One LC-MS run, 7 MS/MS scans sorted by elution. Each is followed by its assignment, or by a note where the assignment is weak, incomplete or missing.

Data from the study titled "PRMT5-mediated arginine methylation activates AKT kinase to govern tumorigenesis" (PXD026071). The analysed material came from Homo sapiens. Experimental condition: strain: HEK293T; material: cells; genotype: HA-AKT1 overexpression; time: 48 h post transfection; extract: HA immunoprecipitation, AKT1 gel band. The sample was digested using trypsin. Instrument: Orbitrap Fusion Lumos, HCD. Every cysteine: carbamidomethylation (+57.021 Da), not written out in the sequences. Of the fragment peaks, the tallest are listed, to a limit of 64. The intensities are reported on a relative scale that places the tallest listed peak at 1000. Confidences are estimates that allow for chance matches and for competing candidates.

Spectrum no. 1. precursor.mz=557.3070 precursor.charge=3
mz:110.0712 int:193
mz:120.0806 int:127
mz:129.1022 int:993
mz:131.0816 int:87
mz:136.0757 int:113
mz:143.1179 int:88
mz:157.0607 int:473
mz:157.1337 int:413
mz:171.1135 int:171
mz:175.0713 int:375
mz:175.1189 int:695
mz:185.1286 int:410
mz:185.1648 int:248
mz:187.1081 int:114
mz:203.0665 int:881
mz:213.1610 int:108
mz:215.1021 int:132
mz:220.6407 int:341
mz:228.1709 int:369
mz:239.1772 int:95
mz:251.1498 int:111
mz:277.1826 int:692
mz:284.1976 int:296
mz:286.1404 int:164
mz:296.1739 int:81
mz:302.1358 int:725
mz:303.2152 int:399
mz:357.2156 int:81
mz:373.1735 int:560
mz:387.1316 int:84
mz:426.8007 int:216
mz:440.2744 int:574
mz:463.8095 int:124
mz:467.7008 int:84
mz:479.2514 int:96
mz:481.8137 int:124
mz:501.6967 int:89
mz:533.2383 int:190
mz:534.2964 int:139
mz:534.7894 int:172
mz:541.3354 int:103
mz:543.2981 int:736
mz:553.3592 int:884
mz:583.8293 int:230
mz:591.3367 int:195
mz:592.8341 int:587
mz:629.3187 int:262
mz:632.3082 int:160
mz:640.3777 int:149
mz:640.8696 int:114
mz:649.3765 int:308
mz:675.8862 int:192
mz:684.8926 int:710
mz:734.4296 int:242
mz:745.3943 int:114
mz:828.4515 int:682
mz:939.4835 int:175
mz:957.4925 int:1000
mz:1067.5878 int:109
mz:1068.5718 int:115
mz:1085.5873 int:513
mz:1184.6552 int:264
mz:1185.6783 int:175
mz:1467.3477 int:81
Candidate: SDVAIVKEGW(+31.99)LHKR
Posterior probability: 90%
Alternative assignments: nothing close
Precursor error: +2.6 ppm
Explained intensity: 79%
Backbone bonds with an ion: 11 of 13
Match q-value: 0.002
Precursor neutral mass: 1668.899 Da
Identified fragments:
  175.1189 y1
  303.2152 y2
  440.2744 y3
  220.6407 y3^2
  553.3592 y4
  277.1826 y4^2
  828.4515 y6
  957.4925 y7
  479.2514 y7^2
  1085.5873 y8
  543.2981 y8^2
  1184.6552 y9
  592.8341 y9^2
  649.3765 y10^2
  684.8926 y11^2
  734.4296 y12^2
  203.0665 b2
  302.1358 b3
  373.1735 b4
  357.2156 b7^2
  939.4835 y7-H2O
  1067.5878 y8-H2O
  1068.5718 y8-NH3
  534.2964 y8-H2O^2
  534.7894 y8-NH3^2
  583.8293 y9-H2O^2
  675.8862 y11-H2O^2
  175.0713 a2
  143.1179 internal-VA-CO
  157.1337 internal-AI-CO
  171.1135 internal-VA
  185.1286 internal-AI
  185.1648 internal-IV-CO
  187.1081 internal-DV-CO
  213.1610 internal-IV
  215.1021 internal-DV
  228.1709 internal-VK
  251.1498 internal-LH
  284.1976 internal-VAI
  286.1404 internal-DVA
  533.2383 internal-KEGW(+31.99)
  110.0712 immonium H

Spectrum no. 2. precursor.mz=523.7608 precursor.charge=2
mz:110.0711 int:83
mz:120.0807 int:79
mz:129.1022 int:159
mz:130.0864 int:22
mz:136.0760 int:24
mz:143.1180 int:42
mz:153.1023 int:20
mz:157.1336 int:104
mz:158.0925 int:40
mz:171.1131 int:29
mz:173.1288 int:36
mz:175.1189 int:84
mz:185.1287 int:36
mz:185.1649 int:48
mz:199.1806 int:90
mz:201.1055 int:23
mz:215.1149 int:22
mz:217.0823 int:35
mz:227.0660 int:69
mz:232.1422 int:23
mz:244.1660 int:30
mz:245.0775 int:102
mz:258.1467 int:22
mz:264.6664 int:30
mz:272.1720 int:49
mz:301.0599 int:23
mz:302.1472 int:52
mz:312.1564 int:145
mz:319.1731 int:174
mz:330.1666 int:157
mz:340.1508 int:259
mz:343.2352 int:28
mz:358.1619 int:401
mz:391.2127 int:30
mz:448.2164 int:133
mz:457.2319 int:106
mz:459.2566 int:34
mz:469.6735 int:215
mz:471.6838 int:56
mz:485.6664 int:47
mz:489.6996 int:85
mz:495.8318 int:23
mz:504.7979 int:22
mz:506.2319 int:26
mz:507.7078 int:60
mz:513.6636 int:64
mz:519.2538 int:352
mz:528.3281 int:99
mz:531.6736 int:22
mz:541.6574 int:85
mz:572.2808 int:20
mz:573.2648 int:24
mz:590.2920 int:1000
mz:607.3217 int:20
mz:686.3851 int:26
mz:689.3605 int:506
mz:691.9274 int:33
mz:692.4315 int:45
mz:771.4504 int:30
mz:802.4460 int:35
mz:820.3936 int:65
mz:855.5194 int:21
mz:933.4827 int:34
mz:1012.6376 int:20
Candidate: (+27.99)-ESLVAAESGR
Posterior probability: 85%
Alternative assignments: ES(+27.99)LVAAESGR, 5%
These differ only in where the modification sits.
Precursor error: +2.9 ppm
Explained intensity: 62%
Backbone bonds with an ion: 8 of 9
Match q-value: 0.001
Precursor neutral mass: 1045.507 Da
Identified fragments under the best match:
  175.1189 y1
  232.1422 y2
  319.1731 y3
  448.2164 y4
  519.2538 y5
  590.2920 y6
  689.3605 y7
  802.4460 y8
  245.0775 b2
  358.1619 b3
  457.2319 b4
  158.0925 y1-NH3
  215.1149 y2-NH3
  302.1472 y3-NH3
  572.2808 y6-H2O
  573.2648 y6-NH3
  227.0660 b2-H2O
  340.1508 b3-H2O
  217.0823 a2
  330.1666 a3
  143.1180 internal-VA-CO
  171.1131 internal-VA

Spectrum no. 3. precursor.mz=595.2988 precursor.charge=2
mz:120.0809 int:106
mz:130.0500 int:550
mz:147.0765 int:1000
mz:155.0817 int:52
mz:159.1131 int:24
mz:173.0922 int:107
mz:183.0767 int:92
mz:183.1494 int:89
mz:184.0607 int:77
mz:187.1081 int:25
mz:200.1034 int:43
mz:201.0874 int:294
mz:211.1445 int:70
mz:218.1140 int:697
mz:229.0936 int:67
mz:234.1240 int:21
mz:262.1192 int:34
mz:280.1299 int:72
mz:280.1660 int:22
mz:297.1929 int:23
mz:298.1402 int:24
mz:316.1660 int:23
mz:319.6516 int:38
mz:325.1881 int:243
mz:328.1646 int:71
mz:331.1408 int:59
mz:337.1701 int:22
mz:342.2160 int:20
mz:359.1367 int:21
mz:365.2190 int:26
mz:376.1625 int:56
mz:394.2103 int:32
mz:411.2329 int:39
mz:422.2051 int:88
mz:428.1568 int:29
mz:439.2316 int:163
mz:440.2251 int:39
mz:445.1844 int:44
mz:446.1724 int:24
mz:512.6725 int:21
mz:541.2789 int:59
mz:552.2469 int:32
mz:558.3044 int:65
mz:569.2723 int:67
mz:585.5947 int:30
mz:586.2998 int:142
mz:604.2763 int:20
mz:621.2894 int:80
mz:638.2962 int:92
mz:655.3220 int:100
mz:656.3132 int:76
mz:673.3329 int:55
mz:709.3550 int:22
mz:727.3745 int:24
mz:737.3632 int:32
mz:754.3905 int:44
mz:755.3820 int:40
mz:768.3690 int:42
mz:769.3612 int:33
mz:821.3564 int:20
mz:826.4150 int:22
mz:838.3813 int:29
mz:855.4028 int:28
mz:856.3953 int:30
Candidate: EAPLNNFSVAQ
Posterior probability: 45%
Alternative assignments: nothing close
Precursor neutral mass: 1188.583 Da
Identified fragments:
  147.0765 y1
  218.1140 y2
  201.0874 b2
  298.1402 b3
  130.0500 y1-NH3
  200.1034 y2-H2O
  183.0767 b2-H2O
  280.1299 b3-H2O
  621.2894 b6-H2O
  768.3690 b7-H2O
  769.3612 b7-NH3
  855.4028 b8-H2O
  856.3953 b8-NH3
  173.0922 a2
  586.2998 precursor-H2O^2
  159.1131 internal-SV-CO
  183.1494 internal-PL-CO
  187.1081 internal-SV
  211.1445 internal-PL
  229.0936 internal-NN
  234.1240 internal-NF-CO
  262.1192 internal-NF
  325.1881 internal-PLN
  376.1625 internal-NNF
  439.2316 internal-PLNN
  673.3329 internal-PLNNFS
  120.0809 immonium F

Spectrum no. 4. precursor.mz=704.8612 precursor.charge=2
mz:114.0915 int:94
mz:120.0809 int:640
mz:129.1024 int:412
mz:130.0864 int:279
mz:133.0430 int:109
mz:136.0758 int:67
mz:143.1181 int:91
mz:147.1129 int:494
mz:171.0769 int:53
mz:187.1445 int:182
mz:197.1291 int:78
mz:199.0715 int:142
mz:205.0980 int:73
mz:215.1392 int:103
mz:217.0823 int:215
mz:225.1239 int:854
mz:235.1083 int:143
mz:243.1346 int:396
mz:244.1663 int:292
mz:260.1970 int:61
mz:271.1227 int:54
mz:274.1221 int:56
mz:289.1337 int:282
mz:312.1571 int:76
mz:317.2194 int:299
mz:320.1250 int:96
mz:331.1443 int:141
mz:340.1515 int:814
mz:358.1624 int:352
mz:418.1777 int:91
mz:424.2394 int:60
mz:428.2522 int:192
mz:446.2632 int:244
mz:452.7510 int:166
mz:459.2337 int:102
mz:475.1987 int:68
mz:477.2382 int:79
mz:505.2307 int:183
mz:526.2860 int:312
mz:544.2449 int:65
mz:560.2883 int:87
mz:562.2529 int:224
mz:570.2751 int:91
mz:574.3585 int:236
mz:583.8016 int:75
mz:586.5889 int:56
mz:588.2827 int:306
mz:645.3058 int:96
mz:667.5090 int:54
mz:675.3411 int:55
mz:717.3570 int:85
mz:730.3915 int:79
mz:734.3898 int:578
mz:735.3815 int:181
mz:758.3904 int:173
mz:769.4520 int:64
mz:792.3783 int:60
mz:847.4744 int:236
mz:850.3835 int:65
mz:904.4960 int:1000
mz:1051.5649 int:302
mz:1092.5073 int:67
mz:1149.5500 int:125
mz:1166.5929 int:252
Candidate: (+27.99)-ITDFGLCKEGIK
Posterior probability: 90%
Alternative assignments: nothing close
Precursor error: +0.7 ppm
Explained intensity: 80%
Backbone bonds with an ion: 10 of 11
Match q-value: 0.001
Precursor neutral mass: 1407.708 Da
Identified fragments:
  147.1129 y1
  260.1970 y2
  317.2194 y3
  446.2632 y4
  574.3585 y5
  734.3898 y6
  847.4744 y7
  424.2394 y7^2
  904.4960 y8
  452.7510 y8^2
  1051.5649 y9
  526.2860 y9^2
  1166.5929 y10
  583.8016 y10^2
  243.1346 b2
  358.1624 b3
  505.2307 b4
  562.2529 b5
  675.3411 b6
  1092.5073 b9
  129.1024 y1-H2O
  130.0864 y1-NH3
  428.2522 y4-H2O
  717.3570 y6-NH3
  225.1239 b2-H2O
  340.1515 b3-H2O
  544.2449 b5-H2O
  114.0915 a1
  215.1392 a2
  477.2382 a4
  199.0715 internal-TD-H2O
  205.0980 internal-FG
  217.0823 internal-TD
  274.1221 internal-LC
  289.1337 internal-CK
  320.1250 internal-DFG
  331.1443 internal-GLC
  418.1777 internal-CKE
  475.1987 internal-CKEG
  120.0809 immonium F
  133.0430 immonium C(cam)

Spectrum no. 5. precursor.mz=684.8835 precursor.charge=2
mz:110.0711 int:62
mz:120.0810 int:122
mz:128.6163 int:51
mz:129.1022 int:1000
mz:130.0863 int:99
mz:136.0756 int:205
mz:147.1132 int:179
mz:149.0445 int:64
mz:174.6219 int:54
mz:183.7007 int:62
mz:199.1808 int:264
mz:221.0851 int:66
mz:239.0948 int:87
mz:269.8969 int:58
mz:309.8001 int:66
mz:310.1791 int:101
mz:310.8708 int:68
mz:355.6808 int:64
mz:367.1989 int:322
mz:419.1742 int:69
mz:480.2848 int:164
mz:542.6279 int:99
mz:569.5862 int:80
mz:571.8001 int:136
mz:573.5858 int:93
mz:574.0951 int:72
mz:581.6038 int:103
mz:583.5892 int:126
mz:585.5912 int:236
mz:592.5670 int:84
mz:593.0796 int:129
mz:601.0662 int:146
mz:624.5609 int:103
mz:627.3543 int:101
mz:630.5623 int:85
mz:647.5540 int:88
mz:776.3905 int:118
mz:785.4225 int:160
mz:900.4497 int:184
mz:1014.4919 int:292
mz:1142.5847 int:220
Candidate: LLKNDGTFIGYK
Posterior probability: 99%
Alternative assignments: nothing close
Precursor error: +5.5 ppm
Explained intensity: 60%
Backbone bonds with an ion: 9 of 11
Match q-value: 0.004
Precursor neutral mass: 1367.752 Da
Identified fragments:
  147.1132 y1
  310.1791 y2
  367.1989 y3
  480.2848 y4
  627.3543 y5
  785.4225 y7
  900.4497 y8
  1014.4919 y9
  1142.5847 y10
  571.8001 y10^2
  129.1022 y1-H2O
  130.0863 y1-NH3
  199.1808 a2
  120.0810 immonium F
  136.0756 immonium Y

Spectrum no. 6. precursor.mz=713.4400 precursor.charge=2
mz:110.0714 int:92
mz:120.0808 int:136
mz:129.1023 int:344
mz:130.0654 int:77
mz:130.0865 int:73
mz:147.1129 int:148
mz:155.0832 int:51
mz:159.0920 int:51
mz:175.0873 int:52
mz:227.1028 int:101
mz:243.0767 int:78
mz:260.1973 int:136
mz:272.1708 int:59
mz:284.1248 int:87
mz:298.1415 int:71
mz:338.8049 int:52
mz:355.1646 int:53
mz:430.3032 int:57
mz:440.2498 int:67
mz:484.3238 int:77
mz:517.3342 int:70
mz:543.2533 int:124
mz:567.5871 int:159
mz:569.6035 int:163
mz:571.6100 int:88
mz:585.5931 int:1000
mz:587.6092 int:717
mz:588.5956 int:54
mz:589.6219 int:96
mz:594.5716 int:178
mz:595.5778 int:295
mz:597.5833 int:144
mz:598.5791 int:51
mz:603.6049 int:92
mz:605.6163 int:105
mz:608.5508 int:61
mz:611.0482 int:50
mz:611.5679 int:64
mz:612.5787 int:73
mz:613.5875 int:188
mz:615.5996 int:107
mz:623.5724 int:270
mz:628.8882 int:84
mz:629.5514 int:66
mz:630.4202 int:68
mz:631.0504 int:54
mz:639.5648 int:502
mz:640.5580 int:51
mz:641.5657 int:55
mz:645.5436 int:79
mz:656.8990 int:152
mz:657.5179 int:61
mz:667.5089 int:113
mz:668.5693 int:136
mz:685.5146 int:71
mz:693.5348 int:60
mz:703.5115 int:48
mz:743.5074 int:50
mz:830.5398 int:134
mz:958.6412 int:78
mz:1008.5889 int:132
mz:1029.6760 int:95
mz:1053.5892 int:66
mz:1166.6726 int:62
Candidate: LGPEAKSLLSGLLK
Posterior probability: 90%
Alternative assignments: nothing close
Precursor error: +3.6 ppm
Explained intensity: 19%
Backbone bonds with an ion: 11 of 13
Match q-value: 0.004
Precursor neutral mass: 1424.865 Da
Identified fragments:
  147.1129 y1
  260.1973 y2
  430.3032 y4
  517.3342 y5
  630.4202 y6
  743.5074 y7
  830.5398 y8
  958.6412 y9
  1029.6760 y10
  656.8990 y13^2
  1053.5892 b11
  1166.6726 b12
  129.1023 y1-H2O
  130.0865 y1-NH3

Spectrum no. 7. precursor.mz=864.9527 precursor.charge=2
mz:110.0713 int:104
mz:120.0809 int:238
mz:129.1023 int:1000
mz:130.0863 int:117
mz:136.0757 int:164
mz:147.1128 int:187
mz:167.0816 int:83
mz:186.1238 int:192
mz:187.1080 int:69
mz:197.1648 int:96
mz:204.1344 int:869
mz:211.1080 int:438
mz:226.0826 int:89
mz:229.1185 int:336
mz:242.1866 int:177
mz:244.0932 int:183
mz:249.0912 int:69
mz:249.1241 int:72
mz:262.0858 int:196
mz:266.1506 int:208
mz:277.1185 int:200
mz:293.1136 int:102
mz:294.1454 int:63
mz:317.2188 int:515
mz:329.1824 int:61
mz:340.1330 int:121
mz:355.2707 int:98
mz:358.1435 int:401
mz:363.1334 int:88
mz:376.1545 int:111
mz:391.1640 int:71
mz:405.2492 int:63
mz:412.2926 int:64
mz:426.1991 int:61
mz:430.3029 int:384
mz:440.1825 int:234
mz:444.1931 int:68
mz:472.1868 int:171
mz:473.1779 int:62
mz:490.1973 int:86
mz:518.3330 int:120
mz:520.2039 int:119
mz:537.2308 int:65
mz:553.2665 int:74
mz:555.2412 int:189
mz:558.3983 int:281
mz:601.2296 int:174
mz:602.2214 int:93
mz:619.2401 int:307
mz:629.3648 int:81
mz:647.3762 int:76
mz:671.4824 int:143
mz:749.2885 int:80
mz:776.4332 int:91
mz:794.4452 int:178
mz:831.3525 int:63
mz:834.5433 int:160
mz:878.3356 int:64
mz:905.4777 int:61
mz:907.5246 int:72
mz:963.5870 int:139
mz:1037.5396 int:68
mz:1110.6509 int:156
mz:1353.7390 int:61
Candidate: (+27.99)-VTM(+15.99)NEFEYLKLLGK
Posterior probability: 80%
Alternative assignments: VT(+27.99)M(+15.99)NEFEYLKLLGK, 5%
These differ only in where the modification sits.
Precursor neutral mass: 1727.891 Da
Identified fragments under the best match:
  147.1128 y1
  204.1344 y2
  317.2188 y3
  430.3029 y4
  558.3983 y5
  671.4824 y6
  834.5433 y7
  963.5870 y8
  1110.6509 y9
  1353.7390 y11
  229.1185 b2
  376.1545 b3
  490.1973 b4
  619.2401 b5
  129.1023 y1-H2O
  130.0863 y1-NH3
  186.1238 y2-H2O
  187.1080 y2-NH3
  412.2926 y4-H2O
  211.1080 b2-H2O
  358.1435 b3-H2O
  426.1991 b4-CH4SO
  472.1868 b4-H2O
  555.2412 b5-CH4SO
  601.2296 b5-H2O
  749.2885 b6-NH3
  831.3525 b7-CH4SO
  226.0826 internal-NE-H2O
  242.1866 internal-LK
  244.0932 internal-NE
  249.0912 internal-TM(+15.99)
  249.1241 internal-EF-CO
  262.0858 internal-M(+15.99)N
  277.1185 internal-EF
  293.1136 internal-EY
  355.2707 internal-LKL
  363.1334 internal-TM(+15.99)N
  391.1640 internal-NEF
  405.2492 internal-YLK
  440.1825 internal-FEY
  518.3330 internal-YLKL
  520.2039 internal-NEFE
  553.2665 internal-FEYL
  120.0809 immonium F
  136.0757 immonium Y